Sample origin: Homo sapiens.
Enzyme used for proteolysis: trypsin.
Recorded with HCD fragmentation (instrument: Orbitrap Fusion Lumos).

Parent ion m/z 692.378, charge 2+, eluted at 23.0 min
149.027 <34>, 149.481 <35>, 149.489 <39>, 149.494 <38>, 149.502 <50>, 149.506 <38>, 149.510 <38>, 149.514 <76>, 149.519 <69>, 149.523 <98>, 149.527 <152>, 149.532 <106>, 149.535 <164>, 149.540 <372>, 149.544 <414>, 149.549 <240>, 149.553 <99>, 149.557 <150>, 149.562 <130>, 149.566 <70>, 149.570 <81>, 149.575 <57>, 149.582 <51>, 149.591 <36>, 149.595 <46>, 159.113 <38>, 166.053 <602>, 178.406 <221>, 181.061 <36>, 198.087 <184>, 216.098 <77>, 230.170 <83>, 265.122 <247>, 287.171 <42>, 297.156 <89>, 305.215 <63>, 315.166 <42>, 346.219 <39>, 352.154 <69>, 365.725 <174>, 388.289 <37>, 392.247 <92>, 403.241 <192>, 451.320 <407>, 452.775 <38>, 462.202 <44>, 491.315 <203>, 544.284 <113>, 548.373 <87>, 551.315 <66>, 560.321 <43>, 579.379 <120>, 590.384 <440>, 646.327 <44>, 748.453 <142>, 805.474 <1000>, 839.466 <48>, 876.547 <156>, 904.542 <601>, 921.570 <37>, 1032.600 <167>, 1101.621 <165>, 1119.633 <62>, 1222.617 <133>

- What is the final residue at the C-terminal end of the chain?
  Methionine (M).

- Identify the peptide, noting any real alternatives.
  1) [+304.2071]-SVVTGGVQSVM[+15.9949] | almost certain

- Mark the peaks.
  166.053: y1
198.087: internal-QS-H2O
216.098: internal-QS
265.122: y2
297.156: internal-VQS-H2O
305.215: whole tag
315.166: internal-VQS
352.154: y3
392.247: b1
462.202: y4-H2O
491.315: b2
590.384: b3
748.453: b5
805.474: b6
876.547: a7
904.542: b7
1032.600: b8
1101.621: b9-H2O
1119.633: b9

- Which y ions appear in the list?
  y1, y2 and y3.

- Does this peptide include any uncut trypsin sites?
  There are none.

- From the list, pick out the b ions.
  b1, b2, b3, b5, b6, b7, b8 and b9.